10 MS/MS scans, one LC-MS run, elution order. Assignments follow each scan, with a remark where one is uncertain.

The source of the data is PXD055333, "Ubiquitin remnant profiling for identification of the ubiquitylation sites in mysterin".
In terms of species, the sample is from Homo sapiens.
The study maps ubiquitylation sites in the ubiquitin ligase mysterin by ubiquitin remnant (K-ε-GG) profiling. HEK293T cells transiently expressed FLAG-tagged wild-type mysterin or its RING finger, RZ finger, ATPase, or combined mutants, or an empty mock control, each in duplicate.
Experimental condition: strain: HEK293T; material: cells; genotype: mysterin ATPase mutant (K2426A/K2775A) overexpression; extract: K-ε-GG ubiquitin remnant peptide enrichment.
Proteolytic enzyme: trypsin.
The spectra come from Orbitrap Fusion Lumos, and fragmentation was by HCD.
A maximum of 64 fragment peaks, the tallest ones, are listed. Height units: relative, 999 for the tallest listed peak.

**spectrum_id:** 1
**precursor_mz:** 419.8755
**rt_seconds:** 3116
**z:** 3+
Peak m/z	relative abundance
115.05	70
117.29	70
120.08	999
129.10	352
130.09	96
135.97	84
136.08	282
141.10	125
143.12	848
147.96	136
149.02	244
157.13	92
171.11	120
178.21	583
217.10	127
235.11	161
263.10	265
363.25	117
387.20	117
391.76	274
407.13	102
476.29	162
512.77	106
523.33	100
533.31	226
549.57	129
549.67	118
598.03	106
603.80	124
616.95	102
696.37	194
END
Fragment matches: imm F 120.08, y1-H2O 129.10, y1-NH3 130.09, imm Y 136.08, a2 143.12, b2 171.11, int(FD-CO) 235.11, int(FD) 263.10, int(GSK[+114.0429]) 387.20, y3 476.29, y4 533.31, y5 696.37
Plausible peptides:
* GLFDEYGSK[+114.0429]K: very likely, 90%
Precursor error: +0.8 ppm
Matched intensity: 58%
Cleavages seen: 4 of 9
Precursor neutral mass: 1256.605 Da

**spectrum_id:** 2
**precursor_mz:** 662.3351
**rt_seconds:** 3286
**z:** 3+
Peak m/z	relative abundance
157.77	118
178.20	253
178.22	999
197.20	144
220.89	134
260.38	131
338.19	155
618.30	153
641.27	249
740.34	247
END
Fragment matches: y2 338.19, y5 641.27, y6 740.34
Plausible peptides:
* FKQEGVLNSK[+114.0429]VGMDYR: long shot, 35%
* FK[+114.0429]QEGVLNSKVGMDYR: long shot, 25%
Too few site-determining ions to place the modification firmly.
Precursor neutral mass: 1983.983 Da

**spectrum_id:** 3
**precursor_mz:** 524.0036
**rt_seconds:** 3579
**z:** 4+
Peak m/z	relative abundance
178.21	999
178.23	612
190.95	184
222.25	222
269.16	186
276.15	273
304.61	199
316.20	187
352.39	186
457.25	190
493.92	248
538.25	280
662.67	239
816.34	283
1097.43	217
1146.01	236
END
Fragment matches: y2 276.15, y4 538.25, y6 816.34
Plausible peptides:
* AHQLVHEGYK[+114.0429]FMFDEK: toss-up, 60%
Precursor neutral mass: 2091.985 Da

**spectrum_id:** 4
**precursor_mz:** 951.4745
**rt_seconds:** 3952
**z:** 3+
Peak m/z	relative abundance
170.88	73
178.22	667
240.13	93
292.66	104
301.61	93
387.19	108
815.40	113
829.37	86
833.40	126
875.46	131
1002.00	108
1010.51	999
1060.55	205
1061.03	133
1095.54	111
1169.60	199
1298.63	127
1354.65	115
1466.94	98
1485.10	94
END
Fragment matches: b2-H2O 240.13, b3 387.19, b7-H2O 815.40, b7 833.40, y6 875.46, y16-NH3++ 1002.00, y16++ 1010.51, y18++ 1095.54
Plausible peptides:
* EKEEFAVPENSSVQQFKEEISK[+114.0429]R: toss-up, 55%
Precursor neutral mass: 2851.402 Da

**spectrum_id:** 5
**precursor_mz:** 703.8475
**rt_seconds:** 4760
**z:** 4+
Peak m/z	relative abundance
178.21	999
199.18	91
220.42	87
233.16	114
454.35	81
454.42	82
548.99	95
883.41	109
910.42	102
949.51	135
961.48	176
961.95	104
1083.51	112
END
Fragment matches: a2 233.16, y14++ 883.41, y16++ 961.48, y18++ 1083.51
Plausible peptides:
* IFGESIMIGVK[+114.0429]PC[+57.0215]IDKSVMESSDR: long shot, 35%
* IFGESIMIGVKPC[+57.0215]IDK[+114.0429]SVMESSDR: long shot, 25%
Too few site-determining ions to place the modification firmly.
Precursor neutral mass: 2811.361 Da

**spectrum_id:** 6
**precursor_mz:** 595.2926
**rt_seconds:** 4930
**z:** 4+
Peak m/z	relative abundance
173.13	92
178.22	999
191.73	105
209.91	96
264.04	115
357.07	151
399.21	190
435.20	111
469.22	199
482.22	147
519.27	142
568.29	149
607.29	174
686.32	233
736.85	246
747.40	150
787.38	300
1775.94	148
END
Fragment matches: b4 469.22, y5 519.27, b5 568.29
Plausible peptides:
* THMVVANTMEDFQK[+114.0429]ILDSGK: toss-up, 55%
Precursor neutral mass: 2377.141 Da

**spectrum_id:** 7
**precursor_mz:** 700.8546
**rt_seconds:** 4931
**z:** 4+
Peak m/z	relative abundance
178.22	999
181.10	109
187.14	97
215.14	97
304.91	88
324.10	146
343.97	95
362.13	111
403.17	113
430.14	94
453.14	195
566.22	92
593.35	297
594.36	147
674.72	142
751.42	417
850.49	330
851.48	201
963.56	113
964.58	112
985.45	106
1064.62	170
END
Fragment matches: int(LT-CO) 187.14, int(LT) 215.14, b2 324.10, int(C[+57.0215]EL) 403.17, b3 453.14, b4 566.22, y5 593.35, y7 751.42, y8 850.49, y9 963.56, y10 1064.62
Plausible peptides:
* YC[+57.0215]ELPVEC[+57.0215]K[+114.0429]IC[+57.0215]GLTLVSAPHLAR: very likely, 90%
Precursor error: +0.8 ppm
Matched intensity: 48%
Cleavages seen: 8 of 22
Precursor neutral mass: 2799.389 Da

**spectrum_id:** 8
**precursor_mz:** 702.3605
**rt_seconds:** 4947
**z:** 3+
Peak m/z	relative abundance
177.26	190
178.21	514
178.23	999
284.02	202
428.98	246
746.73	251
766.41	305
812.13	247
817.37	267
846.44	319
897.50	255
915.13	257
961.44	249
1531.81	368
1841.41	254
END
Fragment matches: y13++ 766.41, y14++ 846.44, y13 1531.81
Plausible peptides:
* RQEC[+57.0215]ETK[+114.0429]IAQEIASLSK: toss-up, 40%
* RQEC[+57.0215]ETKIAQEIASLSK[+114.0429]: long shot, 20%
Too few site-determining ions to place the modification firmly.
Precursor neutral mass: 2104.060 Da

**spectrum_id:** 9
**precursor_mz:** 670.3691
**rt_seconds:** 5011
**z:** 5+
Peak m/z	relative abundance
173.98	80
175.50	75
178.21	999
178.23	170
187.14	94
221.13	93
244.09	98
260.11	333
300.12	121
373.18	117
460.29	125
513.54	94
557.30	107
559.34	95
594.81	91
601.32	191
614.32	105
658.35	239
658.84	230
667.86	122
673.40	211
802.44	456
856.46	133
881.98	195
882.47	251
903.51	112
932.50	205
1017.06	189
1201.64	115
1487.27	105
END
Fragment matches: b2 260.11, int(PSD) 300.12, y3 460.29, y9-H2O++ 557.30, b15+++ 559.34, b5-H2O 601.32, y11++ 658.35, y5 673.40, y6 802.44, b18++ 1017.06
Plausible peptides:
* MQIFVKTLTGKTITLEVEPSDTIENVK[+114.0429]AK: toss-up, 50%
* MQIFVKTLTGKTITLEVEPSDTIENVKAK[+114.0429]: long shot, 5%
Too few site-determining ions to place the modification firmly.
Precursor neutral mass: 3346.809 Da

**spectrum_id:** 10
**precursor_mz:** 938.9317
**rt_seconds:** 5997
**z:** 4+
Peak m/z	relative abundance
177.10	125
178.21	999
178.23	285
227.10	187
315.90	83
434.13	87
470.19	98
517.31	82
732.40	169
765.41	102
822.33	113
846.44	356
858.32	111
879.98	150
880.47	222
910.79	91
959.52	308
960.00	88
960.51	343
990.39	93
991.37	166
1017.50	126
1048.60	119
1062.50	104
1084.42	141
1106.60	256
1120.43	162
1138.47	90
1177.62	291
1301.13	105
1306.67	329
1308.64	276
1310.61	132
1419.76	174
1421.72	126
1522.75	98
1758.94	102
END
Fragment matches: a2 177.10, int(EP) 227.10, y4 517.31, y6 732.40, b8 822.33, y7 846.44, y15++ 879.98, y8 959.52, y16++ 960.00, b9-H2O 990.39, b9-NH3 991.37, y17++ 1017.50, y9 1106.60, b10-NH3 1120.43, y10 1177.62, y11 1306.67, y22++ 1308.64, y12 1419.76, y15 1758.94
Plausible peptides:
* GFTDADNTWEPEENLDC[+57.0215]PELIEAFLNSQK[+114.0429]AGK: very likely, 85%
Precursor error: +0.8 ppm
Matched intensity: 52%
Cleavages seen: 13 of 31
Taxon: Homo sapiens
Precursor neutral mass: 3751.698 Da